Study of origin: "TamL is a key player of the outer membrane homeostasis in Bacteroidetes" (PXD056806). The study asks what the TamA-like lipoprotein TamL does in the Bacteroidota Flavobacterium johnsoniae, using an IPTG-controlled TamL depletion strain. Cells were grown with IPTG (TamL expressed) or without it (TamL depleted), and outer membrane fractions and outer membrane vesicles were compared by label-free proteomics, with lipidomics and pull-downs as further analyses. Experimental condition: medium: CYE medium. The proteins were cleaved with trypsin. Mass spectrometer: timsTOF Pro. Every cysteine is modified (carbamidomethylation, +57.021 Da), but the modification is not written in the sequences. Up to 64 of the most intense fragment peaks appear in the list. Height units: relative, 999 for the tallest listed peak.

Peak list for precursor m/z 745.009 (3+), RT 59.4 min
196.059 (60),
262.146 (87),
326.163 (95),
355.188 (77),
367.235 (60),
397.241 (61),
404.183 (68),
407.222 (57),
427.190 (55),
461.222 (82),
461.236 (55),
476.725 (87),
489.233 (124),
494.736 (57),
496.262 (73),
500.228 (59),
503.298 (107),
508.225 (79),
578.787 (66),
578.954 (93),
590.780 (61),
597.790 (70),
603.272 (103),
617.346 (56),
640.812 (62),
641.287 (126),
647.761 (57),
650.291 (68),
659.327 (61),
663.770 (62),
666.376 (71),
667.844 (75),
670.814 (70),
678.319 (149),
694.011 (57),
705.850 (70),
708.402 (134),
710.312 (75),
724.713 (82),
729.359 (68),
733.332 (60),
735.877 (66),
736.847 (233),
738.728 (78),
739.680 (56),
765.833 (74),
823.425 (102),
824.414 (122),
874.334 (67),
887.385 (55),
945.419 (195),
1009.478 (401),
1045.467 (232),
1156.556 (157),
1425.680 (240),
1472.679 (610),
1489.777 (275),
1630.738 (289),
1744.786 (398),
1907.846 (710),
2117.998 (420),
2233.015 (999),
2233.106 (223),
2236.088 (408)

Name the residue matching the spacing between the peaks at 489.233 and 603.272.
The peaks are 114.039 apart, matching asparagine (N) with residue mass 114.043.

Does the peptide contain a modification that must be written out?
Negative.

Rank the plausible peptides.
#1 DPLYNGKECFGEDLTSYPK (confidence 99%)

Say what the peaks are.
2233.015 = parent; 1907.846 = y16; 2117.998 = y18; 1009.478 = y9; 1744.786 = y15; 1630.738 = y14; 945.419 = y16-H2O 2+; 1156.556 = y10; 708.402 = y6; 641.287 = b11 2+; 489.233 = b4; 603.272 = b5; 823.425 = y7; 476.725 = y8 2+; 650.291 = y11-NH3 2+; 578.787 = y10 2+; 407.222 = y3; 461.236 = a4